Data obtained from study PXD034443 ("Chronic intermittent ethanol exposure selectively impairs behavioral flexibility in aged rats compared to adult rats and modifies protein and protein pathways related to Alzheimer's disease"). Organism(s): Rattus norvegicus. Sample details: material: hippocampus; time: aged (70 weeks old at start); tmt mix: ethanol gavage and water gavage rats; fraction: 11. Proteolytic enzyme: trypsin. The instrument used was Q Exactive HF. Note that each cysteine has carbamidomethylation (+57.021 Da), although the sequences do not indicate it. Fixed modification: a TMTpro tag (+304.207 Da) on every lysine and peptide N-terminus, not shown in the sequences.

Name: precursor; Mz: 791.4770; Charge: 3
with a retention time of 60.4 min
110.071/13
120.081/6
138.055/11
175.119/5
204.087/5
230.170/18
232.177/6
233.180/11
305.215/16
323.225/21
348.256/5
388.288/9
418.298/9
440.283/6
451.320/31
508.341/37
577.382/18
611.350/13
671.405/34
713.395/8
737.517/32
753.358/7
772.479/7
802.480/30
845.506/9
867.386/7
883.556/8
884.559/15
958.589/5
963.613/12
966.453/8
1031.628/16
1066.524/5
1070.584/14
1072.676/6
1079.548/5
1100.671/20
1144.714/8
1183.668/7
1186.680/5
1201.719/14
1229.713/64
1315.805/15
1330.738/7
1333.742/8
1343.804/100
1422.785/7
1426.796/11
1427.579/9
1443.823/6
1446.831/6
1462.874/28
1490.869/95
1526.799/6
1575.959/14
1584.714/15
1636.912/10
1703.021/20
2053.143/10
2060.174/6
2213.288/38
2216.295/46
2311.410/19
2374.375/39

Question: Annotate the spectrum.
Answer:
110.071: immonium H
120.081: immonium F
305.215: cleaved tag
451.320: y1
508.341: y2
671.405: y3
737.517: b1
753.358: internal PEHELF
883.556: y5
963.613: b3
1072.676: a4
1100.671: b4
1201.719: a5
1229.713: b5

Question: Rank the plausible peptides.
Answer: KPEHELFLVYGK (high, 99%)